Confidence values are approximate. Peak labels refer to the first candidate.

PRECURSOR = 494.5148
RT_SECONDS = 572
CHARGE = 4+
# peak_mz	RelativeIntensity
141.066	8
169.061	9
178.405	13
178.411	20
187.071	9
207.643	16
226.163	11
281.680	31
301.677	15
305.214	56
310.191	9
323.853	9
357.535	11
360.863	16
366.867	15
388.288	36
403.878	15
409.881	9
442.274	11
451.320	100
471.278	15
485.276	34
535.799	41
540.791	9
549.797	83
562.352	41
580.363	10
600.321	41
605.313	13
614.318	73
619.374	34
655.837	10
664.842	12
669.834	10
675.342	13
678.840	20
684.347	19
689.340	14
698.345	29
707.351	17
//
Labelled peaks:
141.066  internal-GE[Dehydrated]-CO
169.061  internal-GE[Dehydrated]
187.071  internal-EG
226.163  y1 2+
281.680  y2 2+
301.677  y3-NH3 2+
305.214  cleaved tag
310.191  y3 2+
323.853  b5 3+
366.867  b6 3+
409.881  b7 3+
442.274  b1
451.320  y1
485.276  b5 2+
540.791  b6-H2O 2+
549.797  b6 2+
562.352  y2
605.313  b7-H2O 2+
614.318  b7 2+
619.374  y3
669.834  b8-H2O 2+
678.840  b8 2+
698.345  b9-H2O 2+
707.351  b9 2+
Peptide call: [TMTpro]-HLREEEEEGE[Dehydrated]K[TMTpro], 0.80

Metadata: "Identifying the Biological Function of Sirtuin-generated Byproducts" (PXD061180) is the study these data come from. The sample material stems from Homo sapiens. The sample: strain: HCT116; material: cell lysate; extract: soluble fraction after 48-58 °C heat gradient; multiplexed treatments: water control, O-acetyl-ADP-ribose, ADP-ribose, nicotinamide, NAD, AMP (1 mM each). Protease used: trypsin. How were the spectra acquired? On Orbitrap Fusion Lumos, using HCD.